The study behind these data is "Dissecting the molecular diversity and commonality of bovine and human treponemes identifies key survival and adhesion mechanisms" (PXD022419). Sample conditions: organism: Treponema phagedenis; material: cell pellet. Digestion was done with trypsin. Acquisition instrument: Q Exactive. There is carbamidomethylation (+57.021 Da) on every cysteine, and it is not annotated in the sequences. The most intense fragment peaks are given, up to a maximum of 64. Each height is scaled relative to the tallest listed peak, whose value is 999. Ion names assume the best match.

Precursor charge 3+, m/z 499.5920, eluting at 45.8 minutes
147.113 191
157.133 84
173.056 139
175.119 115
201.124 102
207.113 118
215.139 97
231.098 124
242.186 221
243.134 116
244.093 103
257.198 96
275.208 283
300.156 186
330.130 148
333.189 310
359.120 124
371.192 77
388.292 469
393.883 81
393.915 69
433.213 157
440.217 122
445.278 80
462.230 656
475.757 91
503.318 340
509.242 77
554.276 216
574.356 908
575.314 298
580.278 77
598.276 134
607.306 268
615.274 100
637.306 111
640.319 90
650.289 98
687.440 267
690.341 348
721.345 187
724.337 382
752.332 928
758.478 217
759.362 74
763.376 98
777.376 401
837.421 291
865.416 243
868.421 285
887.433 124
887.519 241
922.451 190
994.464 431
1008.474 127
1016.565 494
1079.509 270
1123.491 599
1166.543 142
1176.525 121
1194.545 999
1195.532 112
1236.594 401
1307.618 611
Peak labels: y1 at 175.119, y3 at 333.189, y4 at 462.230, y5 at 575.314, y6 at 690.341, y7 at 777.376, b5 at 607.306, b8 at 922.451, y7-H2O at 759.362
Proposed sequence: YKTDVLSDLETGR
ID confidence: confident
Precursor mass error: +1.6 ppm; Share of listed intensity explained: 17%; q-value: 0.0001; Precursor neutral mass: 1495.754 Da